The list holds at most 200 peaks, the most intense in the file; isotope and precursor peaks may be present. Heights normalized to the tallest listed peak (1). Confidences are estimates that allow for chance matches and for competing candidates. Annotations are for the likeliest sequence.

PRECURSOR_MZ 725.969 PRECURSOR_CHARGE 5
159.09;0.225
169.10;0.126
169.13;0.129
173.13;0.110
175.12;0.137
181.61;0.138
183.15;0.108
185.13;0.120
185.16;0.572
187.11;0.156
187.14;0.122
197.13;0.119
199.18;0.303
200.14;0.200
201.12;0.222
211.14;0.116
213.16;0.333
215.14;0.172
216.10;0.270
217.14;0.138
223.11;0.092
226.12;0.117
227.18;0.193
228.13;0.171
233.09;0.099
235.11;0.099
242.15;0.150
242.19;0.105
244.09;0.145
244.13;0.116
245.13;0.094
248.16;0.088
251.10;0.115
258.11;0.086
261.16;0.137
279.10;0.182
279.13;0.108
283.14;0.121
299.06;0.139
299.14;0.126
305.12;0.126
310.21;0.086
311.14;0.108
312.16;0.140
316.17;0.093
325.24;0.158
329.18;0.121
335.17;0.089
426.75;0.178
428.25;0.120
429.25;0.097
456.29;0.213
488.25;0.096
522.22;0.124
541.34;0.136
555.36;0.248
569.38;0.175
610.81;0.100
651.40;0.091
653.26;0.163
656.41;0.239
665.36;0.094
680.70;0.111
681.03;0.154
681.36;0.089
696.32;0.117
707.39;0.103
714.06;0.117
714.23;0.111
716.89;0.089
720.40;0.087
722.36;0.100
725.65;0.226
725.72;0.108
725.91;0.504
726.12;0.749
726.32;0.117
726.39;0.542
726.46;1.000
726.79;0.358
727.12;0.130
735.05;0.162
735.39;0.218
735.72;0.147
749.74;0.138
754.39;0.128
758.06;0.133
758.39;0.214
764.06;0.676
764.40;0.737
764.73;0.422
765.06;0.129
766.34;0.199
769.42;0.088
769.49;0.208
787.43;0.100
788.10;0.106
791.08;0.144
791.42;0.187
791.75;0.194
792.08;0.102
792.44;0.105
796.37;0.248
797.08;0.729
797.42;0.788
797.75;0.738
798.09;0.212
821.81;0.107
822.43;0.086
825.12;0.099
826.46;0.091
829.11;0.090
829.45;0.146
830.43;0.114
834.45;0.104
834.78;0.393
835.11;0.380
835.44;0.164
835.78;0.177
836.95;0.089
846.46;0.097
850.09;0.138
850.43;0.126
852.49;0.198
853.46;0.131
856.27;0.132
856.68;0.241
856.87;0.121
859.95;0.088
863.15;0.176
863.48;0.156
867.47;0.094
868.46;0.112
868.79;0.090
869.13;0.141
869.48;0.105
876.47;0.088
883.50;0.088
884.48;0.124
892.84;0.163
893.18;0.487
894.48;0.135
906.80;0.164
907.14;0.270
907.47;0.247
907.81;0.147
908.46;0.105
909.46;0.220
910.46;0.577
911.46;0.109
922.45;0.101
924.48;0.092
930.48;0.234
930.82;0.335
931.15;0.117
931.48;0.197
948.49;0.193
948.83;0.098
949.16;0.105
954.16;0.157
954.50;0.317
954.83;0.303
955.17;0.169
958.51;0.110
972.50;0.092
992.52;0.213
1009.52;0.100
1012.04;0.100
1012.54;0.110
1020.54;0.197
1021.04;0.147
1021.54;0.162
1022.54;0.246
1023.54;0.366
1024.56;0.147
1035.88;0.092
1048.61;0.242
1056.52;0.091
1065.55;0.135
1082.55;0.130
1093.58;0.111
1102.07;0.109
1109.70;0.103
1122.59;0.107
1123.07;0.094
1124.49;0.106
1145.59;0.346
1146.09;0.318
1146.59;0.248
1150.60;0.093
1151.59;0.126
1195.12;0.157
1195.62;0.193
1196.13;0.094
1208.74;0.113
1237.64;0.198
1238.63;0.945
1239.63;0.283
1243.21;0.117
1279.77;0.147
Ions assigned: 244.13 y(2)-NH3; 251.10 a(2); 258.11 internal AAD; 261.16 y(2); 279.10 b(2); 316.17 internal MLA; 522.22 b(5); 653.26 b(6); 680.70 y(17) 3+; 681.03 y(17) 3+ M+1; 681.36 y(17) 3+ M+2; 722.36 p-H2O 5+; 735.05 y(18) 3+; 735.39 y(18) 3+ M+1; 735.72 y(18) 3+ M+2; 764.06 y(19) 3+; 764.40 y(19) 3+ M+1; 764.73 y(19) 3+ M+2; 765.06 y(19) 3+ M+3; 766.34 b(7); 769.42 y(12) 2+; 797.08 y(20) 3+; 797.42 y(20) 3+ M+1; 797.75 y(20) 3+ M+2; 798.09 y(20) 3+ M+3; 834.78 y(21) 3+; 835.11 y(21) 3+ M+1; 835.44 y(21) 3+ M+2; 868.46 y(22) 3+; 868.79 y(22) 3+ M+1; 869.13 y(22) 3+ M+2; 906.80 y(23) 3+; 907.14 y(23) 3+ M+1; 907.47 y(23) 3+ M+2; 907.81 y(23) 3+ M+3; 930.48 y(24) 3+; 930.82 y(24) 3+ M+1; 931.15 y(24) 3+ M+2; 931.48 y(24) 3+ M+3; 954.16 y(25) 3+; 954.50 y(25) 3+ M+1; 954.83 y(25) 3+ M+2; 955.17 y(25) 3+ M+3; 1020.54 y(17) 2+; 1021.04 y(17) 2+ M+1; 1102.07 y(18) 2+; 1124.49 b(11); 1145.59 y(19) 2+; 1146.09 y(19) 2+ M+1; 1146.59 y(19) 2+ M+2; 1195.12 y(20) 2+; 1195.62 y(20) 2+ M+1; 1196.13 y(20) 2+ M+2
Proposed peptide: YDSGVMLAADTLVSYGSMARYQNIERVFKVNK
Certainty: 0.90
Modifications: none
Monoisotopic mass: 3624.8069 Da
Protein: Proteasome subunit beta type-4 (Prosbeta7, Q9VNA5)
Measured neutral mass: 3624.809 Da
Order taken from the database: Y1-D2, S3-V5, G16-R20, Y21-V30, N31-K32
Probable co-eluting peptide: IVSQLLTLMDGMK/2 at m/z 724.90, with 213.16 b(2); 335.17 y(3); 428.25 b(4); 541.34 b(5); 908.46 y(8); 1021.54 y(9)

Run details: Sample from Drosophila melanogaster. Sample conditions: material: ovary; genotype: transgenic Zucchini-TurboID; treatment: bait: Zucchini-TurboID; extract: streptavidin-enriched biotinylated peptides. Protease used: trypsin. MS2 spectra: HCD, acquired on Orbitrap Eclipse.